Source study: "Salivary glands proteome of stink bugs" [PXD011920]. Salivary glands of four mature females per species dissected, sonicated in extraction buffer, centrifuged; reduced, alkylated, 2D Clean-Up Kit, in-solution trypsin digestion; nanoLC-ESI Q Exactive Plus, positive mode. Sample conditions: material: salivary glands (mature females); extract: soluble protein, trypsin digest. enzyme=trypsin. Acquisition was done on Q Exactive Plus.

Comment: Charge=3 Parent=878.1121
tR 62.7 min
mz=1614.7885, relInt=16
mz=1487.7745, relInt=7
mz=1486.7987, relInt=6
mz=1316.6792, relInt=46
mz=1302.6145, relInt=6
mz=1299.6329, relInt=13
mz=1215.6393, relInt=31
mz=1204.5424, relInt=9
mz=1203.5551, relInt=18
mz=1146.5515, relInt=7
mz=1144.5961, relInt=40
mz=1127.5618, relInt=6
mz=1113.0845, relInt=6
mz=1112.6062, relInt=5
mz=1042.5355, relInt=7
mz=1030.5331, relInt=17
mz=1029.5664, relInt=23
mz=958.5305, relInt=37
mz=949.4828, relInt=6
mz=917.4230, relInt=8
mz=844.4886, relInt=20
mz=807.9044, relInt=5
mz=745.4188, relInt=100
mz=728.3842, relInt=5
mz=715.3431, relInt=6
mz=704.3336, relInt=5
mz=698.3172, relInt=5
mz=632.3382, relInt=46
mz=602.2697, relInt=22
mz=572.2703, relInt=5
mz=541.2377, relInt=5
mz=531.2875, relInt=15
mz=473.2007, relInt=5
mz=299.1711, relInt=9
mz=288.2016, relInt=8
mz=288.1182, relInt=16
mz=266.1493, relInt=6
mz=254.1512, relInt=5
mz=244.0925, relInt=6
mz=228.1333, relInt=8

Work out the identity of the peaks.
y2 288.2016; y4 531.2875; y4^2 266.1493; y5 632.3382; y6 745.4188; y7 844.4886; y8 958.5305; y9 1029.5664; y10 1144.5961; y11 1215.6393; y12 1316.6792; y14 1486.7987; b2 228.1333; b5 602.2697; b6 715.3431; b11 1203.5551; y6-NH3 728.3842; y10-NH3 1127.5618; b6-NH3 698.3172; int NE 244.0925; int TAD 288.1182

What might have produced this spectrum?
LNENMIC(+57.02)SLAGITADANVLTNELR
Certainty: 0.90